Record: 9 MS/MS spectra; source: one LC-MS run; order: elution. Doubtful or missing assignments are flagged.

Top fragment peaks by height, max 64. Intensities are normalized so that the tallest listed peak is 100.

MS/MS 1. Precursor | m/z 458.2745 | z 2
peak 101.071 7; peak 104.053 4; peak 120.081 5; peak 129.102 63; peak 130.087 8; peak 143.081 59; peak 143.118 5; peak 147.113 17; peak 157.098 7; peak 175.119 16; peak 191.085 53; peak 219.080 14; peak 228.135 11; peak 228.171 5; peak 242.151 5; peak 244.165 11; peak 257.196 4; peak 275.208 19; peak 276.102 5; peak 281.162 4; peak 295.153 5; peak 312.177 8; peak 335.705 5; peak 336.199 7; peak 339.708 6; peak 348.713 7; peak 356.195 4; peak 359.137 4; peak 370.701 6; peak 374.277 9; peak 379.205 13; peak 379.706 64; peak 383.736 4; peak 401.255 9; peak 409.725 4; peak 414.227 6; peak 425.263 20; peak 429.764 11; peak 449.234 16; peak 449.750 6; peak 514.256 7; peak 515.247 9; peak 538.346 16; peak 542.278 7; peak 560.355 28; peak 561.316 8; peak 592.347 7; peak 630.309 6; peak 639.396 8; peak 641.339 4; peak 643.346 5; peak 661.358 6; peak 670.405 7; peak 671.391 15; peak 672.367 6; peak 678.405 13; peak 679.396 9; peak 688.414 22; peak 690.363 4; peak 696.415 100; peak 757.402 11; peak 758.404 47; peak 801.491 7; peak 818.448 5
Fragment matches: 147.113 y1 | 275.208 y2 | 374.277 y3 | 560.355 y4 | 688.414 y5 | 801.491 y6 | 401.255 y6^2 | 429.764 y7^2 | 228.135 b3 | 356.195 b4 | 542.278 b5 | 641.339 b6 | 129.102 y1-H2O | 130.087 y1-NH3 | 257.196 y2-H2O | 671.391 y5-NH3 | 336.199 y5-NH3^2 | 101.071 immonium Q
Peptide: GGLQWVKK
ID confidence: almost certain
Backbone bonds with an ion: 7 of 7
Protein's organism: Akkermansia muciniphila
Apparently also in the isolation window: SMGTLLHR, charge 2, m/z 457.75; its peaks: 175.119 y1 | 219.080 b2 | 276.102 b3 | 312.177 y2 | 425.263 y3 | 538.346 y4 | 639.396 y5 | 696.415 y6

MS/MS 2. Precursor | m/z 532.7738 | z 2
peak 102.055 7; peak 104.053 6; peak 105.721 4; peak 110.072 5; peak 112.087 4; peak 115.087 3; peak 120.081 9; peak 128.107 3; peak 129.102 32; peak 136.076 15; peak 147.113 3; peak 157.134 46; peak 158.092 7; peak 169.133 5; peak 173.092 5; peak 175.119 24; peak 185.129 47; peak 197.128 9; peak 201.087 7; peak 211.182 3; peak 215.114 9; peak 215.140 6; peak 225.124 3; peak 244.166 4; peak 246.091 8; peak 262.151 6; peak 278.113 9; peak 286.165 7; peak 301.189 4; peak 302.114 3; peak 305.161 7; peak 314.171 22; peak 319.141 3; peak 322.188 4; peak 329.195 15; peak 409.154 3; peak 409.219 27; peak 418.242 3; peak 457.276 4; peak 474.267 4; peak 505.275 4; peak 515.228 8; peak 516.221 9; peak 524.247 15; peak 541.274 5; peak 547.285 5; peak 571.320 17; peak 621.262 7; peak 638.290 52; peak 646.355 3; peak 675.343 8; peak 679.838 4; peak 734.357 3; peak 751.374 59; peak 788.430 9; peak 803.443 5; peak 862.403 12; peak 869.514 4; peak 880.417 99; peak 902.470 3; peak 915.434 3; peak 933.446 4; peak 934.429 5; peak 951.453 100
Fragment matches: 175.119 y1 | 322.188 y2 | 409.219 y3 | 524.247 y4 | 638.290 y5 | 751.374 y6 | 880.417 y7 | 951.453 y8 | 185.129 b2 | 314.171 b3 | 158.092 y1-NH3 | 305.161 y2-NH3 | 621.262 y5-NH3 | 862.403 y7-H2O | 933.446 y8-H2O | 934.429 y8-NH3 | 157.134 a2 | 173.092 AE-CO internal | 201.087 AE internal | 102.055 immonium E | 112.087 immonium R-NH3 | 120.081 immonium F
Peptide: IAELNDSFR
ID confidence: almost certain
Backbone bonds with an ion: 8 of 8
Protein's organism: Akkermansia muciniphila

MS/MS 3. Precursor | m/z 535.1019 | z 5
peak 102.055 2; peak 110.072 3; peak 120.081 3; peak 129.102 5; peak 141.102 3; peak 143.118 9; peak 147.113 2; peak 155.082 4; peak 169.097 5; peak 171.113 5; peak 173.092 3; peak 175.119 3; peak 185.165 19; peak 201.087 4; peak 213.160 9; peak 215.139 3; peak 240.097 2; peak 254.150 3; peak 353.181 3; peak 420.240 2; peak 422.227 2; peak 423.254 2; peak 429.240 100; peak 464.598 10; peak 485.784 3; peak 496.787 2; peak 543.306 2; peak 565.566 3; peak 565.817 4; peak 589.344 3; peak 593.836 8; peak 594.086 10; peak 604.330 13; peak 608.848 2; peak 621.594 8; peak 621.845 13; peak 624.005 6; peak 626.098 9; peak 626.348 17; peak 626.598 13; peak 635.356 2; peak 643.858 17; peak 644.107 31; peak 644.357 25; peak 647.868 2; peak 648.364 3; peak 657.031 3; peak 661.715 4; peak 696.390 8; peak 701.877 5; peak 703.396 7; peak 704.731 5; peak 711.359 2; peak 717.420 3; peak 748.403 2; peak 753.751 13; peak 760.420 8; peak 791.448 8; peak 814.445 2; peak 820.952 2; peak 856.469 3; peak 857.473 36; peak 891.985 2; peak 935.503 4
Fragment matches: 175.119 y1 | 608.848 y11^2 | 644.357 y12^2 | 701.877 y13^2 | 814.445 y15^2 | 543.306 y15^3 | 661.715 y18^3 | 704.731 y19^3 | 753.751 y20^3 | 791.448 y21^3 | 171.113 b2 | 635.356 y12-H2O^2 | 143.118 a2 | 102.055 immonium E | 120.081 immonium F
Peptide: VAELFEARKPKDACTIARVEGIVR
ID confidence: highly likely
Backbone bonds with an ion: 10 of 23
Protein's organism: Akkermansia muciniphila

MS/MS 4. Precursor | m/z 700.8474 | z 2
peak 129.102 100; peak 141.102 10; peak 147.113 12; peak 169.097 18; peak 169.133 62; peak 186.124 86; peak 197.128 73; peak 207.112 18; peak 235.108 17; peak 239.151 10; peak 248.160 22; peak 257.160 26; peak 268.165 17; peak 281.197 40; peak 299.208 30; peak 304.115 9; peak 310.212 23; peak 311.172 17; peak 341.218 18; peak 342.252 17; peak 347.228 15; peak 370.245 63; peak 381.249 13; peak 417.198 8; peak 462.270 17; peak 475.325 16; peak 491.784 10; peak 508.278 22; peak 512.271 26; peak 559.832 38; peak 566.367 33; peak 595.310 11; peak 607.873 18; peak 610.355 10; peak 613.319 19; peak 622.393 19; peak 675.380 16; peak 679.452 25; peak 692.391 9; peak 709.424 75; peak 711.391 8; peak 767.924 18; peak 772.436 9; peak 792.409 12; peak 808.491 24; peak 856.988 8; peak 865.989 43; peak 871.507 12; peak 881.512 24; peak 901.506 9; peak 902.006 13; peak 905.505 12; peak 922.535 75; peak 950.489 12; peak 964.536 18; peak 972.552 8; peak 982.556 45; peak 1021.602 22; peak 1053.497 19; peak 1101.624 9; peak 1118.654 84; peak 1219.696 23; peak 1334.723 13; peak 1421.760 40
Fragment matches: 147.113 y1 | 248.160 y2 | 508.278 y4 | 950.489 y10 | 1053.497 y11 | 235.108 b2 | 129.102 y1-H2O | 207.112 a2
Peptide: AYLCGGGASLPYTK
ID confidence: highly likely
Backbone bonds with an ion: 6 of 13
Protein's organism: Akkermansia muciniphila
Apparently also in the isolation window: GKIAPVISDTPVNVSFKVTK, charge 3, m/z 700.74; its peaks: 186.124 b2 | 299.208 b3 | 347.228 y3 | 370.245 b4 | 475.325 y4 | 566.367 b6 | 622.393 y5 | 679.452 b7 | 709.424 y6 | 808.491 y7 | 881.512 b9 | 922.535 y8 | 982.556 b10 | 1021.602 y9 | 1118.654 y10 | 1219.696 y11 | 1334.723 y12 | 1421.760 y13

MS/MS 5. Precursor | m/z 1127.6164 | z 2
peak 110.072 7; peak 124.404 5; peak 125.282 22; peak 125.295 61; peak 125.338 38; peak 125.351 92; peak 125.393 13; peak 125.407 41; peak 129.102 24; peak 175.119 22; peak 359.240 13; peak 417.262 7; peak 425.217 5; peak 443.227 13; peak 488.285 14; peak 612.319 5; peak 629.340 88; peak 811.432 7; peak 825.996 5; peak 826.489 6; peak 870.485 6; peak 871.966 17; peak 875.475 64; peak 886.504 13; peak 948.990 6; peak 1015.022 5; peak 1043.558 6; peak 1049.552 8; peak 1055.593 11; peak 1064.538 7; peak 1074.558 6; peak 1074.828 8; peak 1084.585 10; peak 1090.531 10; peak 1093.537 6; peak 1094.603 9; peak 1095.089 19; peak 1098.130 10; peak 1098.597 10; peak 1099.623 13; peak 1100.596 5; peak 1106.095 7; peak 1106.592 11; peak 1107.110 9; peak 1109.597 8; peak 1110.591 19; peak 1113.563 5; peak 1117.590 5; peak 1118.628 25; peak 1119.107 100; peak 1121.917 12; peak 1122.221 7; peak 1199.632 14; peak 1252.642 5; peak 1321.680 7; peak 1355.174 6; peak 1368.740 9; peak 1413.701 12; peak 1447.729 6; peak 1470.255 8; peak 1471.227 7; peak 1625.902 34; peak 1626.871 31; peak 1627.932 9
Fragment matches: 175.119 y1 | 359.240 y3 | 488.285 y4 | 886.504 y8 | 1199.632 y11 | 1625.902 y15 | 1049.552 y19^2 | 417.262 b3 | 629.340 b5 | 870.485 b7 | 1055.593 b9 | 1368.740 b12 | 1084.585 y10-H2O | 612.319 b5-NH3 | 875.475 b16-NH3^2 | 1118.628 p-H2O^2 | 1119.107 p-NH3^2
Peptide: RFLPDLQGKPSEAVVEELAR
ID confidence: highly likely
Backbone bonds with an ion: 9 of 19

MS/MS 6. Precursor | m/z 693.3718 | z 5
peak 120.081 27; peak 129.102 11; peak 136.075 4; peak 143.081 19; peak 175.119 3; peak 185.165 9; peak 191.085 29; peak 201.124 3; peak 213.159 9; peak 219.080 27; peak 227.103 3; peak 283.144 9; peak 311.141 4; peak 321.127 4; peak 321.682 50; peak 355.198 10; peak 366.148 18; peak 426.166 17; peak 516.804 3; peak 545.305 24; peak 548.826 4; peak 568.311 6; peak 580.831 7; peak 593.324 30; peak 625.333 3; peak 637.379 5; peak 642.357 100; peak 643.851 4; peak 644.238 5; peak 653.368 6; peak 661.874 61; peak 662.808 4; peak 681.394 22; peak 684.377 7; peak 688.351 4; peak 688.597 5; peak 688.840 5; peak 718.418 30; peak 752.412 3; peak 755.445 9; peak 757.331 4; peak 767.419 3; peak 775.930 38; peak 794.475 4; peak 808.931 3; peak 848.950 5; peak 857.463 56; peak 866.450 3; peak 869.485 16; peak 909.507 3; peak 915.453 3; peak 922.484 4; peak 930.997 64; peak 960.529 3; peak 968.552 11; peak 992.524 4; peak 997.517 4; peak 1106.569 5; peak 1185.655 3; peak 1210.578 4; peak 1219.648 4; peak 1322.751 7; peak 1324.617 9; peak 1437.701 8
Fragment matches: 175.119 y1 | 516.804 y8^2 | 637.379 y10^2 | 808.931 y13^2 | 866.450 y14^2 | 997.517 y26^3 | 213.159 b2 | 580.831 b11^2 | 752.412 b14^2 | 915.453 y15-NH3^2 | 857.463 b8-NH3 | 185.165 a2 | 120.081 immonium F
Peptide: VLIFTTAQSAKTLELDDNDNLQDTFIPKRR
ID confidence: highly likely
Backbone bonds with an ion: 9 of 29
Protein's organism: Akkermansia muciniphila
Apparently also in the isolation window: SMFYDLPEKVNLPPVSSR, charge 3, m/z 693.69; its peaks: 219.080 b2 | 366.148 b3 | 545.305 y5 | 642.357 y6 | 644.238 b5 | 755.445 y7 | 869.485 y8 | 968.552 y9 | 1210.578 b10 | 1322.751 y12

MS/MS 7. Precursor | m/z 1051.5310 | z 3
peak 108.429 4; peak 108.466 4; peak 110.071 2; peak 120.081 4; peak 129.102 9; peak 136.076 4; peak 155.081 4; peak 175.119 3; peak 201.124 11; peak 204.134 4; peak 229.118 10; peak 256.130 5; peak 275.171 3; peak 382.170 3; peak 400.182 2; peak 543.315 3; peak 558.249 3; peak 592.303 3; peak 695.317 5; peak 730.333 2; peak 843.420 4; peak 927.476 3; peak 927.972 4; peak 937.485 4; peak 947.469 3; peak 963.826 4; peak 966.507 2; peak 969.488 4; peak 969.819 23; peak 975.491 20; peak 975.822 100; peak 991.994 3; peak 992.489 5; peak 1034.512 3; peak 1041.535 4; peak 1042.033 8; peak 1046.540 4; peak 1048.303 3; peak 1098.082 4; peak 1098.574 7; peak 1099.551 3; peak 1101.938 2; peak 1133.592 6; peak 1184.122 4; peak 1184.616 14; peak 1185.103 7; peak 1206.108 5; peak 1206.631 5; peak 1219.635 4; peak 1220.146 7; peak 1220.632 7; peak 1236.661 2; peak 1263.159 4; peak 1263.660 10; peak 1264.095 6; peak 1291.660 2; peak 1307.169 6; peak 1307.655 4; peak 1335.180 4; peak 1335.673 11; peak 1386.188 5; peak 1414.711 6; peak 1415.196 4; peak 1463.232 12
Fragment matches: 204.134 y2 | 275.171 y3 | 592.303 y6 | 695.317 y7 | 927.476 y18^2 | 991.994 y19^2 | 1041.535 y20^2 | 1098.082 y21^2 | 1133.592 y22^2 | 1184.122 y23^2 | 1219.635 y24^2 | 1263.159 y25^2 | 1335.180 y27^2 | 975.491 y30^3 | 229.118 b2 | 1099.551 b23^2 | 129.102 y1-H2O | 1042.033 b22-H2O^2 | 1220.632 b25-H2O^2 | 201.124 a2 | 256.130 PGT internal | 400.182 PGTGS internal | 120.081 immonium F | 136.076 immonium Y | 927.972 y18^2+i | 992.489 y19^2+i | 1098.574 y21^2+i | 1220.146 y24^2+i | 1263.660 y25^2+i | 1335.673 y27^2+i
Peptide: VEPGTGSSATAIVESGTIRVGMPFICGPYAGK
ID confidence: highly likely
Backbone bonds with an ion: 15 of 31
Protein's organism: Akkermansia muciniphila

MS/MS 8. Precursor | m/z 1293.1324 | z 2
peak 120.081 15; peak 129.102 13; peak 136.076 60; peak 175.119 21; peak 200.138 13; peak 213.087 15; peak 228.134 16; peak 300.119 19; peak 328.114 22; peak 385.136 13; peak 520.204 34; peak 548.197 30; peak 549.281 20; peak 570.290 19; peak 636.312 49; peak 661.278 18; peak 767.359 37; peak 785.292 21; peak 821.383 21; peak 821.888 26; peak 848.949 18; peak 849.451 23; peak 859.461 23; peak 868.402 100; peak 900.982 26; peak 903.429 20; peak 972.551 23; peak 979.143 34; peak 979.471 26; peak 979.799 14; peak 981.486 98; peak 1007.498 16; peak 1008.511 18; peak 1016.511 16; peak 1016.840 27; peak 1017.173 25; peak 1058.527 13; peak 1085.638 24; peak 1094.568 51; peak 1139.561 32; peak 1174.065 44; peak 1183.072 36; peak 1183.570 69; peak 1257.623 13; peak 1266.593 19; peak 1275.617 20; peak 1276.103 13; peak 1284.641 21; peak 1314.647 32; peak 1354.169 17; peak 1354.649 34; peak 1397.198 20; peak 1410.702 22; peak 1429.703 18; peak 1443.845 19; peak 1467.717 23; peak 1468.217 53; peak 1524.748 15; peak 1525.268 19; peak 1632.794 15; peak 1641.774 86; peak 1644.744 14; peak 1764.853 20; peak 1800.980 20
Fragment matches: 175.119 y1 | 859.461 y7 | 972.551 y8 | 1085.638 y9 | 1443.845 y13 | 1800.980 y16 | 900.982 y16^2 | 1257.623 y23^2 | 785.292 b8 | 120.081 immonium F
Peptide: AFGFGSCDPMEGSTIIINAEKLER
ID confidence: highly likely
Backbone bonds with an ion: 7 of 23

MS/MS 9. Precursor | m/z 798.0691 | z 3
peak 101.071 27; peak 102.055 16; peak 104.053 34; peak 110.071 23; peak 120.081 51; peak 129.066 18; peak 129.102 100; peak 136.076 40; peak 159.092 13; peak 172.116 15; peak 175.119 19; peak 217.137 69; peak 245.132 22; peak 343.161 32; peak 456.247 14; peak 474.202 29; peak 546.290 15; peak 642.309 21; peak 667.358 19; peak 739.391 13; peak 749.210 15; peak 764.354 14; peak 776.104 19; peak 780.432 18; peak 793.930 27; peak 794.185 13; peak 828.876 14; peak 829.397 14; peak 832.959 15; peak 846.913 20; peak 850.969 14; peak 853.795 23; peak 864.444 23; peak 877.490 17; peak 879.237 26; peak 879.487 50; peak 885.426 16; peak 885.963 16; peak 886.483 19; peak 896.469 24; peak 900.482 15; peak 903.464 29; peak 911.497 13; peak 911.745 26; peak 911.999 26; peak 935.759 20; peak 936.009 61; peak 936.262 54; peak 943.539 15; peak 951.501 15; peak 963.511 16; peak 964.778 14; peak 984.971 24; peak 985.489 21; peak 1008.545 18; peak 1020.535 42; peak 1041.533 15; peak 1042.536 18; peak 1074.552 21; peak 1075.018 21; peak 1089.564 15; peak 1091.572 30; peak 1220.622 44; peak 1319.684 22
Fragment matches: 175.119 y1 | 864.444 y7 | 963.511 y8 | 1020.535 y9 | 1091.572 y10 | 546.290 y10^2 | 1220.622 y11 | 1319.684 y12 | 846.913 y15^2 | 903.464 y16^2 | 245.132 b2 | 474.202 b4 | 217.137 a2 | 343.161 IND internal | 456.247 INDL internal | 101.071 immonium Q | 102.055 immonium E | 104.053 immonium M | 110.071 immonium H
Peptide: MINDLINQMVEAGVH[+15.9949]LGHQTR
ID confidence: about even
Next best: MINDLINQMVEAGVHLGH[+15.9949]QTR [about even]
Protein's organism: Akkermansia muciniphila

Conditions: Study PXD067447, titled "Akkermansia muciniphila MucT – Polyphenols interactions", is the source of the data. Sample species: Akkermansia muciniphila ATCC BAA-835. Sample conditions: strain: MucT (ATCC BAA-835); material: cells; medium: basal medium; treatment: vehicle control; time: 21 h. Digest: trypsin. Instrument: Orbitrap Exploris 480 (fragmentation by HCD).